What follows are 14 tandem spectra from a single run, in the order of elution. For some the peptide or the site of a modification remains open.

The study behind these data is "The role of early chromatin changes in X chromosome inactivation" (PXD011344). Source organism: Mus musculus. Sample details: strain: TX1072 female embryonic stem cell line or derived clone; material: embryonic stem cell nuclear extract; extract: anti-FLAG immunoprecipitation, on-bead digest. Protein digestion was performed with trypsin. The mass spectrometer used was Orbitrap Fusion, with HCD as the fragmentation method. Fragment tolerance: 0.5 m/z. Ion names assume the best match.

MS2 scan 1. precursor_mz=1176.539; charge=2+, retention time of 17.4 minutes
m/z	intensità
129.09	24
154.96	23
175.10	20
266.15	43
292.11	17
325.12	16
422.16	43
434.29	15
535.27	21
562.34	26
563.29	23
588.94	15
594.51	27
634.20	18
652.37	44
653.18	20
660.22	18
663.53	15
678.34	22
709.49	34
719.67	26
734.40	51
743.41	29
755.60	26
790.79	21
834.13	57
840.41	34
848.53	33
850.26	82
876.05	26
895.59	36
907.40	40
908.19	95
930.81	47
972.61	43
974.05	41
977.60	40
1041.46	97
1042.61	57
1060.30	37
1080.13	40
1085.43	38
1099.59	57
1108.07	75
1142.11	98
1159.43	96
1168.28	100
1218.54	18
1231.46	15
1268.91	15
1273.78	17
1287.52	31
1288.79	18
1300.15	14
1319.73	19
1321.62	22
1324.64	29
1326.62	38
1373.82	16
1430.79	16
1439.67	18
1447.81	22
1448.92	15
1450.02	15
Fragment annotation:
562.34 → y5
734.40 → y7 +GD
1326.62 → y12
850.26 → y16 2+
266.15 → b2 +HQ
422.16 → b4 +GV
652.37 → b6 +MV
709.49 → b7 +G
840.41 → b8 +M
678.34 → b13 2+
895.59 → b17 2+
129.09 → y1-H2O
660.22 → y6-NH3
535.27 → b5-H2O
653.18 → b6 iso1
Peptide matches: {"HQGVMVGMGQKDSYVGDEAQSK isolated at M+1": 0.60, "HQGVMVGMGQKDSYVGDEAQ(deam)SK": 0.25}
A deamidated peptide is hard to tell from a heavier isotope of the unmodified one.

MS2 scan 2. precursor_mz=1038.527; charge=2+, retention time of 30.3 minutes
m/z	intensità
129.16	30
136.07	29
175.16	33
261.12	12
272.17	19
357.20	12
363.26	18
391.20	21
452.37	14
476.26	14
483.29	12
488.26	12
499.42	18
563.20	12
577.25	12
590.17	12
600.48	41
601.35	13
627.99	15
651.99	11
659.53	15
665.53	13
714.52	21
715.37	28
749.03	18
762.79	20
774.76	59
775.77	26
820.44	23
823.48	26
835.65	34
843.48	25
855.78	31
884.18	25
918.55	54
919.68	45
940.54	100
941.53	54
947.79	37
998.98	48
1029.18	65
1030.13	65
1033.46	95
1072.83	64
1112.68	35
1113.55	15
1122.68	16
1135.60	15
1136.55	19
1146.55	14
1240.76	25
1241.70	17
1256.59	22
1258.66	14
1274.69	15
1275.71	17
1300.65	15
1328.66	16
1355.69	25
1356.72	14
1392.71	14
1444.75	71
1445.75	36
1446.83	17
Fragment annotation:
600.48 → y5
714.52 → y6 +N
843.48 → y7 +E
940.54 → y8 +P
1112.68 → y10 +AT
1240.76 → y11 +Q
1355.69 → y12 +D
391.20 → b4
835.65 → b8
1135.60 → b11 +QAT
129.16 → y1-H2O
363.26 → a4
1029.18 → precursor-H2O 2+
136.07 → imm. Y
601.35 → y5 iso1
941.53 → y8 iso1
1113.55 → y10 iso1
1241.70 → y11 iso1
1356.72 → y12 iso1
Peptide matches: {"LGGYLSEDQATPENPTVRK isolated at M+1": 0.90}

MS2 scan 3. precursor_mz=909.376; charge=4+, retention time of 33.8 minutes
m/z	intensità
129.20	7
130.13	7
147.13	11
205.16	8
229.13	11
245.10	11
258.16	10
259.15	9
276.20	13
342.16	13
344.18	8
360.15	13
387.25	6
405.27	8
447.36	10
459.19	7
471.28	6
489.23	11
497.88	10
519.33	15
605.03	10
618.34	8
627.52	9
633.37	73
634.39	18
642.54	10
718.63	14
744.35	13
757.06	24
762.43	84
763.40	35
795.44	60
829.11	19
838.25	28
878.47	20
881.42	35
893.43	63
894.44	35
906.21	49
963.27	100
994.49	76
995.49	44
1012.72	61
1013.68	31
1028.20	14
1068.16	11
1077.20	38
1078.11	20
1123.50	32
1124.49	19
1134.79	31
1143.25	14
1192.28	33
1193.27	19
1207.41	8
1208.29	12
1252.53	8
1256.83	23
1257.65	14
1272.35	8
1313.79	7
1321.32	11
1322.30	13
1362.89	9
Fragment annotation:
147.13 → y1 +K
276.20 → y2 +E
405.27 → y3 +E
519.33 → y4 +N
633.37 → y5 +N
762.43 → y6 +E
893.43 → y7 +M
994.49 → y8 +T
497.88 → y8 2+
1123.50 → y9 +E
1252.53 → y10 +E
906.21 → b16 2+
605.03 → b16 3+
963.27 → b17 2+ +I
642.54 → b17 3+
1012.72 → b18 2+ +V
1077.20 → b19 2+ +E
718.63 → b19 3+
1134.79 → b20 2+ +D
757.06 → b20 3+
1192.28 → b21 2+ +D
795.44 → b21 3+
1256.83 → b22 2+ +E
838.25 → b22 3+
1321.32 → b23 2+ +E
881.42 → b23 3+
129.20 → y1-H2O
258.16 → y2-H2O
387.25 → y3-H2O
744.35 → y6-H2O
829.11 → b15-H3PO4 2+
1028.20 → b19-H3PO4 2+
1068.16 → b19-H2O 2+
1143.25 → b21-H3PO4 2+
1272.35 → b23-H3PO4 2+
447.36 → y7 2+ or b8-H2O 2+
1362.89 → y23 2+ or b24-H2O 2+
634.39 → y5 iso1
763.40 → y6 iso1
894.44 → y7 iso1
995.49 → y8 iso1
1124.49 → y9 iso1
Peptide matches: {"SGSS(ph)PKWTHDKYQGDGIVEDDEETMENNEEK": 0.65, "S(ph)GSSPKWTHDKYQGDGIVEDDEETMENNEEK": 0.10, "SGS(ph)SPKWTHDKYQGDGIVEDDEETMENNEEK": 0.10}
Same sequence; the site is what is uncertain.

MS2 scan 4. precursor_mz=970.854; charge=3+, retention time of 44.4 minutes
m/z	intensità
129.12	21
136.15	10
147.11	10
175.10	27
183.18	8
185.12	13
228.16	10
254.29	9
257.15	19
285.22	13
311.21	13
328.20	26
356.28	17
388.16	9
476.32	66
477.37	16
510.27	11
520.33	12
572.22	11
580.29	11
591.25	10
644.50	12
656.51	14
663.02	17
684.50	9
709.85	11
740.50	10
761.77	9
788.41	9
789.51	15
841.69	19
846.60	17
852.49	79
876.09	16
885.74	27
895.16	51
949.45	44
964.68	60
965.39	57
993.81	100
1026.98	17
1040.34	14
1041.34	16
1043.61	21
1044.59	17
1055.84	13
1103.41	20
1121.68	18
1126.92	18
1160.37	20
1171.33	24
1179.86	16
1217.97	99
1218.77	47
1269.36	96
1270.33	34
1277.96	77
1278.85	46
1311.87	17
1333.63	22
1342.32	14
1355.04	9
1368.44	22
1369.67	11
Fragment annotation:
175.10 → y1 +R
476.32 → y4 +STL
591.25 → y5 +D
965.39 → y16 2+
1179.86 → y20 2+
1277.96 → y22 2+ +PV
852.49 → y22 3+
876.09 → y23 3+ +A
895.16 → y24 3+ +G
129.12 → b2 +AG
228.16 → b3 +V
285.22 → b4 +G
356.28 → b5 +A
1160.37 → b22 2+
1217.97 → b23 2+ +D
1311.87 → b25 2+ +ST
1368.44 → b26 2+ +L
257.15 → a4
328.20 → a5
964.68 → precursor-H2O 3+
477.37 → y4 iso1
Peptide matches: {"AGVGAPVTQVTLQSTQRRPELEDSTLR isolated at M+1": 0.85}

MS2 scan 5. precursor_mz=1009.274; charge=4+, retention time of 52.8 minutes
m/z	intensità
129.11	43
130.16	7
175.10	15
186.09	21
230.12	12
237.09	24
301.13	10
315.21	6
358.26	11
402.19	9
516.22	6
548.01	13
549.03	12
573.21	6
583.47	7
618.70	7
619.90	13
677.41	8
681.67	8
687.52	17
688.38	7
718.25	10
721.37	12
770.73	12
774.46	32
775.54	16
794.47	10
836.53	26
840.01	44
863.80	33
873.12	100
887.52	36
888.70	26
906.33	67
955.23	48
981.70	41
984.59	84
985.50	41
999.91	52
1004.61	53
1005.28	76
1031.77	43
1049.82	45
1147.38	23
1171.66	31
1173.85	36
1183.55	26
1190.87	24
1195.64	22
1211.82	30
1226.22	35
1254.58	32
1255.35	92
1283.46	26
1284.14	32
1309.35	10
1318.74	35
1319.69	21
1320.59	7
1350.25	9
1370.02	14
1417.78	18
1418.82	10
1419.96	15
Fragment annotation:
175.10 → y1 +R
687.52 → y6
774.46 → y7 +S
887.52 → y8 +I
1171.66 → y11 +GQV
1318.74 → y12 +F
1417.78 → y13 +V
1254.58 → y23 2+
1419.96 → y26 2+ +TTK
984.59 → y27 3+ +I
1283.46 → y35 3+
186.09 → b2 +GK
301.13 → b3 +D
402.19 → b4 +T
516.22 → b5 +N
573.21 → b6 +G
1195.64 → b11
1190.87 → b22 2+
794.47 → b22 3+
840.01 → b23 3+ +H
873.12 → b24 3+ +V
955.23 → b26 3+ +VF
1049.82 → b29 3+ +GQV
1004.61 → precursor-H2O 4+
688.38 → y6 iso1
775.54 → y7 iso1
888.70 → y8 iso1
1319.69 → y12 iso1
1418.82 → y13 iso1
Peptide matches: {"GKDTNGSQFFITTKPTPHLDGHHVVFGQVISGQEVVR isolated at M+1": 0.98}

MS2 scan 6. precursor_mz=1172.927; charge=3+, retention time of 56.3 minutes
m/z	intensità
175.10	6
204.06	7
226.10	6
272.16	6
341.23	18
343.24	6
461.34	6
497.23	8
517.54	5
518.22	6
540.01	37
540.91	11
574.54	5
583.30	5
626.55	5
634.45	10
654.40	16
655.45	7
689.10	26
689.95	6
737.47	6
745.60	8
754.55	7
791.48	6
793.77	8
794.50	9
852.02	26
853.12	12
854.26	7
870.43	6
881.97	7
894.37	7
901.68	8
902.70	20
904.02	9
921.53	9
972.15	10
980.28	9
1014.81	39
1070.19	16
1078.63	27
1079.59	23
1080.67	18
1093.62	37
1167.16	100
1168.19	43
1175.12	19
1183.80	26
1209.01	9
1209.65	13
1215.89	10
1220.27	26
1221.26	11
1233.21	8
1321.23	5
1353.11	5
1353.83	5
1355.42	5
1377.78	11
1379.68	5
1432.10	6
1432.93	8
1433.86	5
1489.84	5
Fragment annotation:
341.23 → y3 +PPK
497.23 → y4 +R
634.45 → y5 +H
1078.63 → y9
540.01 → y9 2+
1014.81 → y17 2+
583.30 → b5
654.40 → b6 +A
921.53 → b9 +PVA
461.34 → b9 2+
574.54 → b11 2+ +LL
689.10 → b13 2+ +ND
1489.84 → b14 +I
901.68 → b17 2+ +PQS
1220.27 → b22 2+
1377.78 → b25 2+ +PFA
1233.21 → y21-H2O 2+
745.60 → b14 2+ or y6-H2O
1167.16 → precursor-H2O 3+
655.45 → b6 iso1
1079.59 → y9 iso1
Peptide matches: {"KPGYHAPVALLNDIPQSTEQ(deam)YDPFAEHRPPK": 0.35, "KPGYHAPVALLNDIPQ(deam)STEQYDPFAEHRPPK": 0.30, "KPGYHAPVALLNDIPQSTEQYDPFAEHRPPK isolated at M+1": 0.15, "KPGYHAPVALLN(deam)DIPQSTEQYDPFAEHRPPK": 0.05}

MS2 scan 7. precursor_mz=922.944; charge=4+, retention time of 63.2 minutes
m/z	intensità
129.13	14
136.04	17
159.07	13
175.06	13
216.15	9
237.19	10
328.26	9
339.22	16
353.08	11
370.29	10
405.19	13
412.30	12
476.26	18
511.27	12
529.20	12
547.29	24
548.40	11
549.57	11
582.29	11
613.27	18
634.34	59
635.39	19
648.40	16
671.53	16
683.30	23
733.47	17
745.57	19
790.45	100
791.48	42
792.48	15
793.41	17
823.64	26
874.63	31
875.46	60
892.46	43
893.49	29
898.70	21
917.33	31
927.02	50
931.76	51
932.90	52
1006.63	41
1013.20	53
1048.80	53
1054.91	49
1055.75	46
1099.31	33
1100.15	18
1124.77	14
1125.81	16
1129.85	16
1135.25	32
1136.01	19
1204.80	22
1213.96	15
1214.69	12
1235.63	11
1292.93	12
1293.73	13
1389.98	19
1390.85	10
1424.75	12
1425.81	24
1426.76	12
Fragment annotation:
175.06 → y1 +R
405.19 → y3 +TE
476.26 → y4 +A
547.29 → y5 +A
634.34 → y6 +S
733.47 → y7 +V
790.45 → y8 +G
875.46 → y18 2+
931.76 → y19 2+ +L
1048.80 → y21 2+ +AY
1135.25 → y23 2+ +AT
1213.96 → y25 2+ +GT
793.41 → b7
892.46 → b8 +V
529.20 → y5-H2O
237.19 → a2
1013.20 → b20-H2O 2+ or y20 2+
136.04 → imm. Y
548.40 → y5 iso1
635.39 → y6 iso1
791.48 → y8 iso1
893.49 → b8 iso1
Peptide matches: {"TYNTNAQVPDSAGTATAYLCGVKAN(deam)EGTVGVSAATER": 0.60, "TYNTNAQVPDSAGTATAYLCGVKANEGTVGVSAATER isolated at M+1": 0.20}
A deamidated peptide is hard to tell from a heavier isotope of the unmodified one.

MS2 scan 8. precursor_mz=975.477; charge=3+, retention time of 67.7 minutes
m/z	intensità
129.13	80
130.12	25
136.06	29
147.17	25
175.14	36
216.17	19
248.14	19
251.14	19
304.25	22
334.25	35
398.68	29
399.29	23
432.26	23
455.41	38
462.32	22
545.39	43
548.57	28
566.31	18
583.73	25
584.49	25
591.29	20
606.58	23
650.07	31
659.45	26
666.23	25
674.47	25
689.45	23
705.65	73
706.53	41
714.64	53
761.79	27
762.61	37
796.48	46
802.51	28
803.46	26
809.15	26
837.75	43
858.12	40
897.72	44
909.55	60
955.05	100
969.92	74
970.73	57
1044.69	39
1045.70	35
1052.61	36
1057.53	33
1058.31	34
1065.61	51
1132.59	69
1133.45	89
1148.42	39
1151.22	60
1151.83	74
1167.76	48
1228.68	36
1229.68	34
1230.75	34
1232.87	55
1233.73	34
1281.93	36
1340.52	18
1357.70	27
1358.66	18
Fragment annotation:
175.14 → y1 +R
304.25 → y2 +E
432.26 → y3 +K
545.39 → y4 +L
659.45 → y5 +N
796.48 → y6 +H
398.68 → y6 2+
909.55 → y7 +L
548.57 → y9 2+ +SV
705.65 → y12 2+ +NEA
761.79 → y13 2+ +L
837.75 → y14 2+ +C(triox)
1044.69 → y18 2+
1167.76 → y20 2+ +DM
1281.93 → y22 2+ +VE
897.72 → y23 3+ +K
462.32 → b4
591.29 → b5 +E
1133.45 → b20 2+
689.45 → b6-NH3
1132.59 → b10-H2O
Peptide matches: {"FSKVEDMAELTC(triox)LNEASVLHNLKER": 0.80}

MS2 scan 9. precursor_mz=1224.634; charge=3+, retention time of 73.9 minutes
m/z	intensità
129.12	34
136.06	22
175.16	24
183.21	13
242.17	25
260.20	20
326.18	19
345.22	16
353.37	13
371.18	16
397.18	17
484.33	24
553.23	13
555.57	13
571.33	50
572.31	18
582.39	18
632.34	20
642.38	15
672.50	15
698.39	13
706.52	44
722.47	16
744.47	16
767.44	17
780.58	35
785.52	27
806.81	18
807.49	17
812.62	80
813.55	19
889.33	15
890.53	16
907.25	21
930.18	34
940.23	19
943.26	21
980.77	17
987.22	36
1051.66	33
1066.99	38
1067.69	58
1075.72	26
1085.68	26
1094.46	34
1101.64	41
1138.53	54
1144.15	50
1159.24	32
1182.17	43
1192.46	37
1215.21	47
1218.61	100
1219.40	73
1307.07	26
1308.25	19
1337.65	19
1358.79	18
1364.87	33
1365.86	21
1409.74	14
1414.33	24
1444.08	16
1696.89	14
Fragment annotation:
260.20 → y2 +LK
780.58 → y14 2+
930.18 → y17 2+ +PSD
987.22 → y18 2+ +N
1364.87 → y24 2+
1444.08 → y26 2+ +AS
1144.15 → y31 3+
242.17 → b2 +KI
371.18 → b3 +E
484.33 → b4 +I
571.33 → b5 +S
672.50 → b6 +T
785.52 → b7 +I
907.25 → b16 2+
1051.66 → b29 3+
1094.46 → b30 3+ +E
129.12 → y1-H2O
744.47 → y6-NH3
553.23 → b5-H2O
767.44 → b7-H2O
1218.61 → precursor-H2O 3+
136.06 → imm. Y
572.31 → b5 iso1
Peptide matches: {"KIEISTIASNYHLEVNPSDAGNSDRVVIQEMLK isolated at M+1": 0.60, "KIEISTIASNYHLEVN(deam)PSDAGNSDRVVIQEMLK": 0.10, "KIEISTIASN(deam)YHLEVNPSDAGNSDRVVIQEMLK": 0.05, "KIEISTIASNYHLEVNPSDAGNSDRVVIQ(deam)EMLK": 0.05}
A deamidated peptide is hard to tell from a heavier isotope of the unmodified one.

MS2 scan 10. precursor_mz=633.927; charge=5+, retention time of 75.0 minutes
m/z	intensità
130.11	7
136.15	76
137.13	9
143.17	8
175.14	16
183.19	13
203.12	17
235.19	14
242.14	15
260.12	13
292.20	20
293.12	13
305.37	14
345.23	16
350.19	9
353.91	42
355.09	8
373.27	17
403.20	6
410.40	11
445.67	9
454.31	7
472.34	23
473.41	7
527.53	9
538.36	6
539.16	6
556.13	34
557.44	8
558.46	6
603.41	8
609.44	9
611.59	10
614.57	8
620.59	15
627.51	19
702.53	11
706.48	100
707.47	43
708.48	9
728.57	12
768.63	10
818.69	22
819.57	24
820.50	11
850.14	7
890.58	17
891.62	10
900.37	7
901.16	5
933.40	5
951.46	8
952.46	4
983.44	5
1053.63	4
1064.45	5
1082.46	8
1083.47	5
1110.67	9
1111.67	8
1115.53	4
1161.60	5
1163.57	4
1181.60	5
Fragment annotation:
175.14 → y1 +R
609.44 → y5
305.37 → y5 2+
706.48 → y6 +P
353.91 → y6 2+
819.57 → y7 +L
410.40 → y7 2+
890.58 → y8 +A
1053.63 → y9 +Y
527.53 → y9 2+
1110.67 → y10 +G
556.13 → y10 2+
620.59 → y11 2+ +E
1161.60 → y21 2+
203.12 → b2 +TT
260.12 → b3 +G
373.27 → b4 +I
603.41 → b6 +VM
1115.53 → b12
242.14 → b3-H2O
768.63 → b16-H2O 2+
345.23 → a4
472.34 → y4 or b5
136.15 → imm. Y
707.47 → y6 iso1
820.50 → y7 iso1
891.62 → y8 iso1
1111.67 → y10 iso1
Peptide matches: {"TTGIVMD(-h2o)SGDGVTHTVPIYEGYALPHAILR": 0.25, "TTGIVMDS(-h2o)GDGVTHTVPIYEGYALPHAILR": 0.20, "TTGIVMDSGD(-h2o)GVTHTVPIYEGYALPHAILR": 0.15, "TTGIVMDSGDGVTHTVPIYE(-h2o)GYALPHAILR": 0.10}
Same sequence; the site is what is uncertain.

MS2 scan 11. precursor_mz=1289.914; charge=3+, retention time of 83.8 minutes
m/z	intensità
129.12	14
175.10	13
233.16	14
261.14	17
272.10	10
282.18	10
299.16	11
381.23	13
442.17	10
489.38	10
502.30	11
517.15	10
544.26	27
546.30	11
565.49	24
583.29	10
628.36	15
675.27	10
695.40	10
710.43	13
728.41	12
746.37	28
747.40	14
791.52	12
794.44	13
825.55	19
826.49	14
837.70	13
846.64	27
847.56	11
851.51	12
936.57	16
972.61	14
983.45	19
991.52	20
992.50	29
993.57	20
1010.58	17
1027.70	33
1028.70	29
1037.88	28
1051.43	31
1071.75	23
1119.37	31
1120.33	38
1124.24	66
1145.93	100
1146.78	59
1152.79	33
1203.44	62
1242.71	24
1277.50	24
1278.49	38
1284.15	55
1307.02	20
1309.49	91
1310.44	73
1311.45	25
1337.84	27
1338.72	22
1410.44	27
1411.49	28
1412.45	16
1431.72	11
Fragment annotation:
175.10 → y1 +R
489.38 → y3 +WQ
992.50 → y7
565.49 → y8 2+ +H
1242.71 → y9 +L
846.64 → y13 2+
1051.43 → y16 2+ +FFD
1309.49 → y21 2+
261.14 → b2 +LF
936.57 → b8
1152.79 → b20 2+
233.16 → a2
1337.84 → y22 2+ or b12
993.57 → y7 iso1
Peptide matches: {"LFTTTEQDEQGSKVSDFFDQSSFLHNEMEWQR isolated at M+1": 0.80, "LFTTTEQDEQGSKVSDFFDQ(deam)SSFLHNEMEWQR": 0.05}
A deamidated peptide is hard to tell from a heavier isotope of the unmodified one.

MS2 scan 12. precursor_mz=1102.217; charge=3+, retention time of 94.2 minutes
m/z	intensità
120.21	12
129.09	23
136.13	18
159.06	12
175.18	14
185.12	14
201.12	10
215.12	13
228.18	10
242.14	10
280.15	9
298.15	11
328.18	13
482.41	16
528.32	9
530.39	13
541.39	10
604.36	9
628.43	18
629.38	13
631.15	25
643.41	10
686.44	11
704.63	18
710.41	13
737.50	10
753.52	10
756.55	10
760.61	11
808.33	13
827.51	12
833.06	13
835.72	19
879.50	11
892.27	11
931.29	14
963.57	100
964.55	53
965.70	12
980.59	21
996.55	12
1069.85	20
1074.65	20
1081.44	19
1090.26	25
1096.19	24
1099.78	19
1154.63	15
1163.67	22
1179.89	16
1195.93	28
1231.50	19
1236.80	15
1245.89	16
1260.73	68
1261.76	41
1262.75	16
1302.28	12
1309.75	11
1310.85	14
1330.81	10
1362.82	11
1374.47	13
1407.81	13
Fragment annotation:
710.41 → y6
963.57 → y9 +PGV
482.41 → y9 2+
1163.67 → y11 +TV
1260.73 → y12 +P
631.15 → y12 2+
1407.81 → y13 +F
704.63 → y13 2+
1195.93 → y22 2+
1309.75 → y24 2+ +DL
1374.47 → y25 2+ +E
215.12 → b2 +VD
328.18 → b3 +I
686.44 → b6 +QTE
129.09 → y1-H2O
530.39 → y5-NH3
1096.19 → precursor-H2O 3+
120.21 → imm. F
136.13 → imm. Y
964.55 → y9 iso1
1261.76 → y12 iso1
Peptide matches: {"VDIQTEDLEDGTCKVSYFPTVPGVYIVSTK isolated at M+1": 0.90}

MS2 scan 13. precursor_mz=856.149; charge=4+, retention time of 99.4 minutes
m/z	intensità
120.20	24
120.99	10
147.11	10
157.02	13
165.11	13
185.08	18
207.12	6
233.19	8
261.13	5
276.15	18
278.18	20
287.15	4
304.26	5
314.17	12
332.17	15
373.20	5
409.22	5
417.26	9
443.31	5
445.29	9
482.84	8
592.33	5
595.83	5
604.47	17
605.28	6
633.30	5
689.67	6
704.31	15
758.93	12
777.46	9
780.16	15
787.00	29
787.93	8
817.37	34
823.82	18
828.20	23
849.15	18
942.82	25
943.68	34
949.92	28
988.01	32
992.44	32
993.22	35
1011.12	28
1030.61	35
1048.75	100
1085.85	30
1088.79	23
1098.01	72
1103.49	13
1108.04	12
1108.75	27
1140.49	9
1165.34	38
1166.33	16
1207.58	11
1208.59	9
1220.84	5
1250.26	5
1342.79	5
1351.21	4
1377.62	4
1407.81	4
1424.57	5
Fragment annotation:
147.11 → y1 +K
278.18 → y2 +M
592.33 → y5 +NSI
1207.58 → y10
1377.62 → y12 +GI
689.67 → y12 2+
849.15 → y15 2+ +ESC
942.82 → y17 2+ +GM
1165.34 → y21 2+
304.26 → b2 +FR
633.30 → b5 +CPE
704.31 → b6 +A
817.37 → b7 +L
409.22 → b7 2+
482.84 → b8 2+ +F
595.83 → b10 2+ +Q(deam)P
1424.57 → b12 +SF
1048.75 → b28 3+
261.13 → y2-NH3
373.20 → y3-H2O
287.15 → b2-NH3
276.15 → a2
120.20 → imm. F
1208.59 → y10 iso1
Peptide matches: {"FRCPEALFQ(deam)PSFLGMESCGIHETTFNSIMK": 0.85}

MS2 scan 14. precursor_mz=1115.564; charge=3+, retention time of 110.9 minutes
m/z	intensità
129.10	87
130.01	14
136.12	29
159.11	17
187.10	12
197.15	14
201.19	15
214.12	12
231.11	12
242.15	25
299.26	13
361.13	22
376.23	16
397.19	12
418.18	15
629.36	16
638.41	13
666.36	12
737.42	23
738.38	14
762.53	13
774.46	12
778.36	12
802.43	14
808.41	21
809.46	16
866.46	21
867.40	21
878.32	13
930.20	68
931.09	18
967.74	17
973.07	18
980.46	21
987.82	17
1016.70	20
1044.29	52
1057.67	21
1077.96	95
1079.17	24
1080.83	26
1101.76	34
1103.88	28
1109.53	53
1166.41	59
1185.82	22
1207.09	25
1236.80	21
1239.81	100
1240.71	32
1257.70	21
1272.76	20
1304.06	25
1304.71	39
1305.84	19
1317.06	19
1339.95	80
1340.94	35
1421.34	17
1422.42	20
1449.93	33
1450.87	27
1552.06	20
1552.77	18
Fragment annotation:
930.20 → y17 2+
987.82 → y18 2+ +D
1044.29 → y19 2+ +L
1101.76 → y20 2+ +D
1166.41 → y21 2+ +E
1239.81 → y22 2+ +F
1304.06 → y23 2+ +E
1339.95 → y24 2+ +A
1421.34 → y25 2+ +Y
1449.93 → y26 2+ +G
1552.06 → y28 2+ +GF
1077.96 → y29 3+ +K
242.15 → b2 +LK
299.26 → b3 +G
666.36 → b6 +FGY
737.42 → b7 +A
866.46 → b8 +E
629.36 → b11 2+ +FED
214.12 → a2
1109.53 → precursor-H2O 3+
136.12 → imm. Y
738.38 → b7 iso1
Peptide matches: {"LKGFGYAEFEDLDSLLSALSLNEESLGNRR isolated at M+1": 0.55, "LKGFGYAEFEDLDSLLSALSLN(deam)EESLGNRR": 0.25}